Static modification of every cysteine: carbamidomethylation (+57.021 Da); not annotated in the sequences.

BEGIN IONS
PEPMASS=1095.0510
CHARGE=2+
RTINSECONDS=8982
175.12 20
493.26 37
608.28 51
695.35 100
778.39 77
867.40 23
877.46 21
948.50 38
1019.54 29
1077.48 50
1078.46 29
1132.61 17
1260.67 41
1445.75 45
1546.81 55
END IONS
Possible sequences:
#1 LDNGSGVTGQGALAAVGLN[Deamidated]SGTTK: good, 90%
Modifications: deamidation on N19
Precursor mass error: -4.4 ppm
Bond coverage: 10 of 23
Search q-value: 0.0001
Species: Pseudomonas putida
Observed mass: 2188.087 Da
Annotation: y5 (493.26) | y6 (608.28) | y8 (778.39) | y9 (877.46) | y10 (948.50) | y11 (1019.54) | y12 (1132.61) | y14 (1260.67) | y16 (1445.75) | y17 (1546.81)

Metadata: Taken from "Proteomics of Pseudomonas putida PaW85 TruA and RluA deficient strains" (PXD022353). Organism of origin: Pseudomonas putida KT2440. Sample details: strain: PaW85 (KT2440 isogenic); material: whole cells; genotype: truA deletion; medium: M9 glucose + casamino acids; time: mid-log phase. The sample was digested using trypsin. Spectra were acquired on LTQ Orbitrap XL.